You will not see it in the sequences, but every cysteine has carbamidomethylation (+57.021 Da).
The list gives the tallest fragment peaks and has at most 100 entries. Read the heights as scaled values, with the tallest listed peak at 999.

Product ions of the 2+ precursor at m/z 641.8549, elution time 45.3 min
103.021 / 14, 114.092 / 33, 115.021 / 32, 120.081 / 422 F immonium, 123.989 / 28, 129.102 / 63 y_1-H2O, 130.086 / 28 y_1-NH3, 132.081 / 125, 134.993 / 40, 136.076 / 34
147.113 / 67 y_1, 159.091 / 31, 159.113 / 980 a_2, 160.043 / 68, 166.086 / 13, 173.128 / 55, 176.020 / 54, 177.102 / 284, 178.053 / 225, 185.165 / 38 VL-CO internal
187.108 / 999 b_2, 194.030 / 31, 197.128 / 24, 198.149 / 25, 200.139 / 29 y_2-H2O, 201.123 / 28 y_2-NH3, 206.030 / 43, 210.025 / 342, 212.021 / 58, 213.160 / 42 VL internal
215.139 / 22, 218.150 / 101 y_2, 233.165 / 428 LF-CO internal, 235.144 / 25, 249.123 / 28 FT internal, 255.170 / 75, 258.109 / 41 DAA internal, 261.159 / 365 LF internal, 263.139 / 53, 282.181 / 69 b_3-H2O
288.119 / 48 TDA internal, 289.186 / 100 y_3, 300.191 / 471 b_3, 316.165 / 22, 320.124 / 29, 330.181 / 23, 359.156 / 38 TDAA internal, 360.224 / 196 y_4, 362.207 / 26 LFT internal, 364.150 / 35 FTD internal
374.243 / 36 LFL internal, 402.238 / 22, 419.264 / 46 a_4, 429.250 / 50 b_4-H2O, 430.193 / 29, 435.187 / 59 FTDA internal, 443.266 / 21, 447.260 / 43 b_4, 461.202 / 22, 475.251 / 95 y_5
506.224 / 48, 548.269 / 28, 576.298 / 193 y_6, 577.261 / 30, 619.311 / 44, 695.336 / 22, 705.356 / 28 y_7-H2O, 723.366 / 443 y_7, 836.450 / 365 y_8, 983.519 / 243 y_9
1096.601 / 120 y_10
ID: SVLFLFTDAAAK 99%
Mass error: -1.3 ppm; Bond coverage: 10 of 11; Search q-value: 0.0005; Neutral mass: 1281.695 Da

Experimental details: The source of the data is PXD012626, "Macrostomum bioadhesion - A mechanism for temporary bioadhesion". The sample was taken from Macrostomum lignano. Experimental condition: strain: DV1; material: adhesive footprints. Protease: trypsin. Mass spectrometer: Q Exactive. Fragmentation method: HCD.